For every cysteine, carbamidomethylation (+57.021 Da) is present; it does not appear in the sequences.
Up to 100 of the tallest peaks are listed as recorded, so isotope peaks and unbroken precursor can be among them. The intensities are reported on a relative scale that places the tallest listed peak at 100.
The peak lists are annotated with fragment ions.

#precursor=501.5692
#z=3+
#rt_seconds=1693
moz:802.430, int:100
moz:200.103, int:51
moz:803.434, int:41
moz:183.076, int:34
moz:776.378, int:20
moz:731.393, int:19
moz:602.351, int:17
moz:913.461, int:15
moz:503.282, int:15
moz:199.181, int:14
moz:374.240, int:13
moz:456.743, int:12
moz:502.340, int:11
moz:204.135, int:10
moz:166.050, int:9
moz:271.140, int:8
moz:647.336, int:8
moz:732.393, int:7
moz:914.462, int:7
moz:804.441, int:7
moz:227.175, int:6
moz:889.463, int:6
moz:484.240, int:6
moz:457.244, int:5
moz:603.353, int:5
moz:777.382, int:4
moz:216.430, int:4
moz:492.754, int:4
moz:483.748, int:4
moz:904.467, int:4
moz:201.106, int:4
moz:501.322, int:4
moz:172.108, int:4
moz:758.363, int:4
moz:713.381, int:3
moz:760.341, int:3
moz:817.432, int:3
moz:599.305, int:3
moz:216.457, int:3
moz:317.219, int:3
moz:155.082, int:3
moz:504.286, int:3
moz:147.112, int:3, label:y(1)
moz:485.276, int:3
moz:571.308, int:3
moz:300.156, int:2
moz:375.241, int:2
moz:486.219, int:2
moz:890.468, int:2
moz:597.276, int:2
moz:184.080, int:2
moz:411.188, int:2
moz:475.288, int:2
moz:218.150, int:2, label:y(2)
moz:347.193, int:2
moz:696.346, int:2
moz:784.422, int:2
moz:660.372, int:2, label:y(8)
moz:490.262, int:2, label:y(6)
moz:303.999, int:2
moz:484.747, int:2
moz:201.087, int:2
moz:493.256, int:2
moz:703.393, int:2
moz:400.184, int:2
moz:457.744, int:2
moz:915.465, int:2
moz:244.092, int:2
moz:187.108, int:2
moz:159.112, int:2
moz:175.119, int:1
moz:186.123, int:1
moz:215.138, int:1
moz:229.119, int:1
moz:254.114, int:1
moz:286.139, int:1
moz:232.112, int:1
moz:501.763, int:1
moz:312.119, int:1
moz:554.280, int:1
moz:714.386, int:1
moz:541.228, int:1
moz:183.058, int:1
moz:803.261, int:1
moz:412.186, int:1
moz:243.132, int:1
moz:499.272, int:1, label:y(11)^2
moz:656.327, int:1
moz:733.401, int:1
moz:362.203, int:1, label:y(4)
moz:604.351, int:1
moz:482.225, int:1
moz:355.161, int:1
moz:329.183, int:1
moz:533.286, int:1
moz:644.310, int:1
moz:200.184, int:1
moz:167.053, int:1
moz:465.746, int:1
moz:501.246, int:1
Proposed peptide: ESCESHLGLAGSGAK
Chance of being right: 90%
PTMs: only the fixed ones
Calculated mass: 1501.6831 Da
Error: +1.8 ppm
Bond coverage: 6 of 14
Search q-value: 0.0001
From protein: Transforming acidic coiled-coil containing protein 1 (TACC1, A0A3Q1LSQ0)
Residues: 76-90
Measured neutral mass: 1501.686 Da
Residues the ladder does not order: E1-E4, S5-L7, G8-L9, A10-G11, S12-G13

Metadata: The sample analysed here came from Bos taurus. Sample conditions: material: hypothalamic arcuate nucleus. The digestion used trypsin. Tandem mass spectra were obtained on Q Exactive HF by means of HCD fragmentation.